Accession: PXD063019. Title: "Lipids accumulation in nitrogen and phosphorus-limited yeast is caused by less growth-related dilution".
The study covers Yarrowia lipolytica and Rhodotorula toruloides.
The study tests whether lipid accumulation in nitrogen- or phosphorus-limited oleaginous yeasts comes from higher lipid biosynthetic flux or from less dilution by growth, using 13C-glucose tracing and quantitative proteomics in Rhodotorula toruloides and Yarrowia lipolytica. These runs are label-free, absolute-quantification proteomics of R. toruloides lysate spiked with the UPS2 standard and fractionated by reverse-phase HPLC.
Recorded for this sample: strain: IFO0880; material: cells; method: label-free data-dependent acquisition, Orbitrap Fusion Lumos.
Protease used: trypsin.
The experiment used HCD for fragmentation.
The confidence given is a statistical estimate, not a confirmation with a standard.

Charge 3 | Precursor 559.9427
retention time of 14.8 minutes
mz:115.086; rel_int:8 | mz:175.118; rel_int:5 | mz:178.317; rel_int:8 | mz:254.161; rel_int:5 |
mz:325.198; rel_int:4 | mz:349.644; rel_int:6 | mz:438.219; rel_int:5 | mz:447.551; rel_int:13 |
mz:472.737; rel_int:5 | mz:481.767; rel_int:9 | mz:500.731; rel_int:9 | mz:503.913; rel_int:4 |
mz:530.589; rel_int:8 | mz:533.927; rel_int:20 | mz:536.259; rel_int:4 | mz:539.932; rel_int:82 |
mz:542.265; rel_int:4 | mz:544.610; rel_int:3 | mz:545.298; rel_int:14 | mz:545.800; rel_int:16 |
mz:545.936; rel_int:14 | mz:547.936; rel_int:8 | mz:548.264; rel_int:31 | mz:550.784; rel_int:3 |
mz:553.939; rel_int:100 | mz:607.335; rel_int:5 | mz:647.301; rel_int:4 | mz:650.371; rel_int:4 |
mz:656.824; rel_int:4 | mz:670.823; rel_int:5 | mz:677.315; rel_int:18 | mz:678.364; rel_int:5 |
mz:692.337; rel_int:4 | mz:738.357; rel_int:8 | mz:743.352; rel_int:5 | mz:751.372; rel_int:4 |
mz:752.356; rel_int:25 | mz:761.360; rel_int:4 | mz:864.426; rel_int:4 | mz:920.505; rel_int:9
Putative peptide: APRPGQAQRPEGAYR, carrying an aluminium ion in place of three protons (+23.958 Da) at an undetermined site
Conf.: 0.40
Measured neutral mass: 1676.806 Da
Ion assignments:
553.94 precursor-H2O+++
752.36 b14++
677.32 y12++
500.73 y8++
481.77 b9++
349.64 y6-H2O++
607.34 b6
743.35 b14-H2O++
175.12 y1
678.36 b7
670.82 b13++
254.16 int(PR)
503.91 y13+++
650.37 a7
325.20 b3